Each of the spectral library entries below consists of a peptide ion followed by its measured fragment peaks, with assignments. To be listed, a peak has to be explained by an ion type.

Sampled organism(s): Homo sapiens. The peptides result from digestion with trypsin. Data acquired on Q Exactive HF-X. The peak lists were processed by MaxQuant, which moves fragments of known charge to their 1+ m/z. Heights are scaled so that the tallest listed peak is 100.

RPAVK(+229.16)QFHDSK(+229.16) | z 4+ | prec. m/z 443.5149
110.071 100 immonium H
112.087 8 immonium R-NH3
120.081 30 immonium F
230.170 87 cleaved tag
325.198 11 b3
376.276 17 y1
455.295 28 b6²⁺
463.308 49 y2
578.335 42 y3
753.527 12 a5
781.524 38 b5
Estimated probability: 99%